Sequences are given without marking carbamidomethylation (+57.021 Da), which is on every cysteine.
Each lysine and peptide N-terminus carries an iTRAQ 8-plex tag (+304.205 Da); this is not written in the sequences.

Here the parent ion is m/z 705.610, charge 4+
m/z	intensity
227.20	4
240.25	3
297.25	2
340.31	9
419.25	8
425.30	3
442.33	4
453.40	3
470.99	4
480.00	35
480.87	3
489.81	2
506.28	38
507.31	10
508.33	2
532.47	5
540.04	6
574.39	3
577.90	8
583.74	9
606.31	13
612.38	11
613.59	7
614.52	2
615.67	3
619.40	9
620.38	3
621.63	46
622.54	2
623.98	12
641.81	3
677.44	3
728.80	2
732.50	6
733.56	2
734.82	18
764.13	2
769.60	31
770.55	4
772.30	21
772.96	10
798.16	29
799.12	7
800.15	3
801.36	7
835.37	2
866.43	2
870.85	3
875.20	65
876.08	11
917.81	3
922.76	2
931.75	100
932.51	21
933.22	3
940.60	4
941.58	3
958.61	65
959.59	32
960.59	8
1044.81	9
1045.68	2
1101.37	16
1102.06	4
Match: EREEETPAYQGPGIPELLSPM[Oxidation]R
Assignment confidence: probable, 90%
Close rivals: n/a
Theoretical neutral mass: 2818.4114 Da | Share of listed intensity explained: 62% | Source protein: Protein OS-9 (Os9, Q5RKH6) | Location: 85-106
Fragment ions: y3 419.25, y8^2 480.00, y4 506.28, y4+i 507.31, y5 619.40, y5+i 620.38, b8^2 623.98, y12^2 641.81, y6 732.50, y6+i 733.56, b10^2 769.60, b11^2 798.16, b13^2 875.20, b14^2 931.75, y8-H2O 940.60, y8 958.61, y8+i 959.59, b16^2 1044.81, b17^2 1101.37

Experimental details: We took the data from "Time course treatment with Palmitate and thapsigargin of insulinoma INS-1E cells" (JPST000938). The sample originates from Rattus rattus. For digestion, trypsin was used. Fragment spectra were generated by CID and measured on LTQ Orbitrap Velos. Fragments were measured at unit resolution, so match them within 0.5 m/z.